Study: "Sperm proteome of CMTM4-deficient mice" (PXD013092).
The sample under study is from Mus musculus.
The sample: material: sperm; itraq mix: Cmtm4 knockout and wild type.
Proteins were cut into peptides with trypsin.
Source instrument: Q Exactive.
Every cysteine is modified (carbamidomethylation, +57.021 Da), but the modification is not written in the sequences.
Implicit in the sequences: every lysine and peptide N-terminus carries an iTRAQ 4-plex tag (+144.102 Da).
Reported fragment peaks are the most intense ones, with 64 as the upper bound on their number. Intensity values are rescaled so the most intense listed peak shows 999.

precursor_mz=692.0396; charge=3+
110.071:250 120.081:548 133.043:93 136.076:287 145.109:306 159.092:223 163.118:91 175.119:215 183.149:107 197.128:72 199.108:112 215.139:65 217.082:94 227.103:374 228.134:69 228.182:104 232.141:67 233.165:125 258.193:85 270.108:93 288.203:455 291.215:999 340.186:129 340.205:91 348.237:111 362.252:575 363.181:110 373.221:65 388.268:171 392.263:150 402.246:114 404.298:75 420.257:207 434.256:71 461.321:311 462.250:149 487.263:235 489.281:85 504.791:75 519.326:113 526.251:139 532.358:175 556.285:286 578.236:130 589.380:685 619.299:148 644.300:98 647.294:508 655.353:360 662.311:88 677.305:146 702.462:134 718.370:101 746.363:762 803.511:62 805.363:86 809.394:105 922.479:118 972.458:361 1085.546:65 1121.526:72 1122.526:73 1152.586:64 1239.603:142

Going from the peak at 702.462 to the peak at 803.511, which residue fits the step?
Spacing 101.049 -> threonine (T), residue mass 101.048.

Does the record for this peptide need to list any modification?
None.

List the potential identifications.
DLNCVPEIADTLGAVAK
Est. probability: 99%

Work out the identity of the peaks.
y1	291.215
b5	746.363
y5	589.380
y2	362.252
b4	647.294
b7	972.458
y3	461.321
whole tag	145.109
b3	487.263
y4	532.358
a4	619.299
int. PEIAD	526.251
y6	702.462
int. PEI	340.186
a5	718.370
immonium C(cam)	133.043
int. GAV	228.134
a1	232.141
b8	1085.546
b2	373.221
y7	803.511

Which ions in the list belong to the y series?
y1, y2, y3, y4, y5, y6 and y7.

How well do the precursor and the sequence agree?
Compared with the calculated m/z (692.0413), the error amounts to -2.4 ppm.